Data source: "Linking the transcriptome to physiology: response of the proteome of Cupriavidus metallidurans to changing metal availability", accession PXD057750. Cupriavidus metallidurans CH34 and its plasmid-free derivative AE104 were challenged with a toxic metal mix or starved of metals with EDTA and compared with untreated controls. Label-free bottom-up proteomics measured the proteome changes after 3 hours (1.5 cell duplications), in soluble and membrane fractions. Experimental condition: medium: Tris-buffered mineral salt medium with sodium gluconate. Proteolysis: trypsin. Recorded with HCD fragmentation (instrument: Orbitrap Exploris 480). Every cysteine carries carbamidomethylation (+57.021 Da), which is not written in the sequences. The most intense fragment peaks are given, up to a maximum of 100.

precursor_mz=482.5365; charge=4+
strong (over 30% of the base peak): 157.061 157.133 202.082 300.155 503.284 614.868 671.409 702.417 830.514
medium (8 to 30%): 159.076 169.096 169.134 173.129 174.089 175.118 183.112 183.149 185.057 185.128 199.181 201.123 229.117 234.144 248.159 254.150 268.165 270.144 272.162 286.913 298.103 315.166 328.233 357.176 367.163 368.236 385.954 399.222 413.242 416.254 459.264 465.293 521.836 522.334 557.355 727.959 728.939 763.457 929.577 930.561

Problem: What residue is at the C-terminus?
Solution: Lysine, written K.

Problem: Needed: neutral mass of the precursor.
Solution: The calculation (m/z − 1.00728) × 4 returns 1926.117 Da.

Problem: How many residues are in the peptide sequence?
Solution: A total of 19 residues.

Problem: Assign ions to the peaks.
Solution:
  234.14 y2
  503.28 y5
  702.42 y7
  830.51 y8
  929.58 y9
  465.29 y9++
  521.84 y10++
  557.36 y11++
  614.87 y12++
  671.41 y13++
  727.96 y14++
  202.08 b2
  315.17 b3
  185.06 b2-NH3
  174.09 a2
  157.13 internal AL-CO
  159.08 internal SA
  169.10 internal PA
  173.13 internal LS-CO
  183.11 internal LS-H2O
  185.13 internal AL
  201.12 internal LS
  229.12 internal LD
  254.15 internal LSA-H2O
  270.14 internal PAT
  272.16 internal LSA
  300.16 internal LDA
  328.23 internal KAK
  357.18 internal PATS
  399.22 internal DALV
  413.24 internal ALLD
  522.33 y10++ isotope

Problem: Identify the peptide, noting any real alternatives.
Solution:
* SNLSALLDALVKAKPATSK (almost certain)